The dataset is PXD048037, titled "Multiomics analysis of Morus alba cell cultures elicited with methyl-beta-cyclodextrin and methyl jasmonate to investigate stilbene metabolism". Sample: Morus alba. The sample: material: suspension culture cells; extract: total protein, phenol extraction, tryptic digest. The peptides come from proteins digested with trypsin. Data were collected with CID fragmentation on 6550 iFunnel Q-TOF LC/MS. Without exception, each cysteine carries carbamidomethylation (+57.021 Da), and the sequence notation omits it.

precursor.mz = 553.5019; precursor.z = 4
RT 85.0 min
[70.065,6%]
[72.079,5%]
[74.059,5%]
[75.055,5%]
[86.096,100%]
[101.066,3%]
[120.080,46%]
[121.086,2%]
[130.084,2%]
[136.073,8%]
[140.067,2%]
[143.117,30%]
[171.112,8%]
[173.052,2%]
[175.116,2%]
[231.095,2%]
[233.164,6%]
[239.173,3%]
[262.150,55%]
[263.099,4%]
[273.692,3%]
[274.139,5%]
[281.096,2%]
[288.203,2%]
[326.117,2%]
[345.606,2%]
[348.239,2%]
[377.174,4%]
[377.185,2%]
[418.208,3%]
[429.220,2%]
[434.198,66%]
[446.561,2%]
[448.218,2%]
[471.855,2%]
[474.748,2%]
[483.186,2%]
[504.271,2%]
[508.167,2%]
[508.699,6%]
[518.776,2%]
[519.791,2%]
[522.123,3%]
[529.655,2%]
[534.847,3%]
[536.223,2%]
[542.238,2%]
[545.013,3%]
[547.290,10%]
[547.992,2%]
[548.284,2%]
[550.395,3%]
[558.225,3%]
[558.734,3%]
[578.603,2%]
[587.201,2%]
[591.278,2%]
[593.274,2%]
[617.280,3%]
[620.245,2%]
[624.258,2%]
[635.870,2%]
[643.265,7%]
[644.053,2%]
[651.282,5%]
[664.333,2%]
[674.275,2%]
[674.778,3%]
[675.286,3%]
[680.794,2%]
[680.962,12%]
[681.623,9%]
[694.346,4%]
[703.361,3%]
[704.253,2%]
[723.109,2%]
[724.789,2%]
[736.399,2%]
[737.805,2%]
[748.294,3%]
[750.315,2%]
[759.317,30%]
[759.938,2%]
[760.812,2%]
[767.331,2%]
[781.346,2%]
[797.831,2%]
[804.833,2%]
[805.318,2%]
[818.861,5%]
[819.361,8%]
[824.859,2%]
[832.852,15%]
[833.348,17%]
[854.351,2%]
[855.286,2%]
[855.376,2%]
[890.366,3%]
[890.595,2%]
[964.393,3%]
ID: GILGYTEEDVVSTDFIGDSR with a calcium ion in place of two protons (+37.947 Da); the site is not settled (90%)
Source protein: glyceraldehyde-3-phosphate dehydrogenase (phosphorylating) (g3pdh, A0A1S6PVK8)
Protein positions: 102-121
Observed mass: 2209.978 Da
Identified fragments: imm. V at 72.079; imm. T at 74.059; imm. L/I at 86.096; imm. F at 120.080; imm. Y at 136.073; a2 at 143.117; b2 at 171.112; y1 at 175.116; TE internal at 231.095; y2 at 262.150; y3 at 377.174; y4 at 434.198; y5 at 547.290; y12++ at 674.778; y6 at 694.346; y15++ at 854.351; y17++ at 964.393